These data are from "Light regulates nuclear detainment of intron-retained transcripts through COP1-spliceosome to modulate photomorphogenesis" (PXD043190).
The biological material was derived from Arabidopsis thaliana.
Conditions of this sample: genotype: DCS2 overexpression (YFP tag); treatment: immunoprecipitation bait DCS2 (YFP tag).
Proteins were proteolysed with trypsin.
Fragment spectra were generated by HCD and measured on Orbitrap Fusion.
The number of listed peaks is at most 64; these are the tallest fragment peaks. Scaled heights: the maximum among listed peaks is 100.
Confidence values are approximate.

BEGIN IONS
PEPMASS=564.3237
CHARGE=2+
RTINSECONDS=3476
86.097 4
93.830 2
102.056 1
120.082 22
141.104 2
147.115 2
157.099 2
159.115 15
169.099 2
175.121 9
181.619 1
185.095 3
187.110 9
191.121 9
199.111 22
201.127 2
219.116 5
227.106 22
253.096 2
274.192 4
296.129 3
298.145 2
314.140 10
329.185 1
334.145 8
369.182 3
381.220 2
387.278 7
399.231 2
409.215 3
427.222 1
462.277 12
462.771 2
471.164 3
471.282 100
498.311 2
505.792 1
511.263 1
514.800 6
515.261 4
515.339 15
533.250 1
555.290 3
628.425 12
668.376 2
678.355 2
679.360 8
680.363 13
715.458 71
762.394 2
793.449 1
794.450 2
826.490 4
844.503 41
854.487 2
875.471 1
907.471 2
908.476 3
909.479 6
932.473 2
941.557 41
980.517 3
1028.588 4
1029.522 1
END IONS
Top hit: VSPESIQLVR
Confidence: near certain, 99%
Mods: none
Molecular formula: C49H86N14O16
Calculated monoisotopic mass: 1126.6346 Da
Backbone bonds with an ion: 9 of 9
Precursor neutral mass: 1126.633 Da
Cleavage: one end was not made by the enzyme
What each peak is: y1 = 175.121; y2 = 274.192; y3 = 387.278; y4 = 515.339; y5 = 628.425; y6 = 715.458; y7 = 844.503; y8 = 941.557; y8^2 = 471.282; y9 = 1028.588; y9^2 = 514.800; b2 = 187.110; y4-NH3 = 498.311; y7-H2O = 826.490; y8-H2O^2 = 462.277; y8-NH3^2 = 462.771; y9-H2O^2 = 505.792; b2-H2O = 169.099; a2 = 159.115; int(SP-CO) = 157.099; int(SP) = 185.095; int(PE-CO) = 199.111; int(SI) = 201.127; int(PE) = 227.106; int(SPE-H2O) = 296.129; int(SPE) = 314.140; int(SIQ) = 329.185; int(PESIQ) = 555.290; int(PESIQL) = 668.376; imm. L/I = 86.097; imm. E = 102.056